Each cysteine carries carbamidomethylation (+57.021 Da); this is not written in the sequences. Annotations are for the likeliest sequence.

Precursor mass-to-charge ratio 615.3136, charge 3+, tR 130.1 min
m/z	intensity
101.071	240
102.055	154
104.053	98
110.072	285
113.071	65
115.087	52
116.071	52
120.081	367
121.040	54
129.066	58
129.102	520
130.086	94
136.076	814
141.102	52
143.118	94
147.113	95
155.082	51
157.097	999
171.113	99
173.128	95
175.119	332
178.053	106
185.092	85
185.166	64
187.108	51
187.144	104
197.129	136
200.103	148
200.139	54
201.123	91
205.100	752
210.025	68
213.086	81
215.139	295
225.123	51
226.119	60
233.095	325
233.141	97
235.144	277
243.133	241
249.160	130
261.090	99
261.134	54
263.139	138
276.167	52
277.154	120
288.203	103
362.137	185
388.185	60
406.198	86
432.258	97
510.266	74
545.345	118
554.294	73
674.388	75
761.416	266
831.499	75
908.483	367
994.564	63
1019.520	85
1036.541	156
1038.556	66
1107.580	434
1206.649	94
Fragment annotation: 175.119 = y1, 432.258 = y3, 545.345 = y4, 674.388 = y5, 761.416 = y6, 908.483 = y7, 1036.541 = y8, 1107.580 = y9, 554.294 = y9(2+), 1206.649 = y10, 233.095 = b2, 362.137 = b3, 1019.520 = y8-NH3, 510.266 = y8-NH3(2+), 205.100 = a2, 143.118 = int VA-CO, 171.113 = int VA, 200.103 = int AQ, 215.139 = int EI-CO, 225.123 = int EI-H2O, 235.144 = int YV-CO, 243.133 = int EI, 249.160 = int IY-CO, 261.090 = int ME, 263.139 = int YV, 277.154 = int IY, 388.185 = int EIY-H2O, 406.198 = int EIY, 101.071 = immonium Q, 102.055 = immonium E, 104.053 = immonium M, 120.081 = immonium F, 136.076 = immonium Y
Proposed sequence: TMEIYVAQFSEIKER, 0.99
PTMs: none; Monoisotopic mass: 1842.9186 Da; Precursor mass error: +0.2 ppm; Intensity explained: 64%; Organism: Homo sapiens; Precursor neutral mass: 1842.919 Da; Order not fixed by the main ion series: T1-M2, I4-Y5, K13-E14

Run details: Species: Homo sapiens. Proteins were subjected to digestion with trypsin. Fragmentation by HCD.